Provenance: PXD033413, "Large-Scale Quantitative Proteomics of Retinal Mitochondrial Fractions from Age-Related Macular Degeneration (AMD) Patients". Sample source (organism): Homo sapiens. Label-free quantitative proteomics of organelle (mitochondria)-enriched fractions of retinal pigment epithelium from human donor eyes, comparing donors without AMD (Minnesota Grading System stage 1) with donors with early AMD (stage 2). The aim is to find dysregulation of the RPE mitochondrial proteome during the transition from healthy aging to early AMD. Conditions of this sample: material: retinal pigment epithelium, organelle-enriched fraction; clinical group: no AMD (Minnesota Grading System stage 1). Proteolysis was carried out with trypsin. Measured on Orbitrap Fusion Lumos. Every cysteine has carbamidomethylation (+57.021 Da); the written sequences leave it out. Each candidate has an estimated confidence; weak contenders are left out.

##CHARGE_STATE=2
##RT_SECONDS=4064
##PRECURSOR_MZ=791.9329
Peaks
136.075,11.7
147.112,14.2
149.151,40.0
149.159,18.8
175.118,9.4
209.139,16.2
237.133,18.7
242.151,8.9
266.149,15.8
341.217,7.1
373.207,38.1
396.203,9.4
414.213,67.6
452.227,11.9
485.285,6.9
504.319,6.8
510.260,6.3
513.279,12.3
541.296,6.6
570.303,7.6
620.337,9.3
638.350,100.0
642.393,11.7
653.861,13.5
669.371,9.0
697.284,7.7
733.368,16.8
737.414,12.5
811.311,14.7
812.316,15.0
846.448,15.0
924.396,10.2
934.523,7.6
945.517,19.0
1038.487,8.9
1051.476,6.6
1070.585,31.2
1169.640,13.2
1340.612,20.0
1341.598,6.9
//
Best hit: YLHVGYIVPPAPEK
Chance of being right: 0.99
Alternative assignments: n/a
Molecular formula: C77H115N17O19
Monoisotopic mass: 1581.8555 Da
Mass error: -2.7 ppm
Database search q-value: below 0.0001
Species: Homo sapiens
Neutral mass: 1581.851 Da
Residues the ladder does not order: Y1-L2, P10-A11, P12-E13
Fragment matches: 136.075 -> imm Y; 147.112 -> y1; 209.139 -> int(HV-28); 237.133 -> int(HV); 266.149 -> int(PPA); 373.207 -> y3; 396.203 -> b3-18; 414.213 -> b3; 485.285 -> a4; 513.279 -> b4; 541.296 -> y5; 570.303 -> b5; 620.337 -> y6-18; 638.350 -> y6; 653.861 -> y12^2+; 733.368 -> b6; 737.414 -> y7; 846.448 -> b7; 945.517 -> b8; 1070.585 -> y10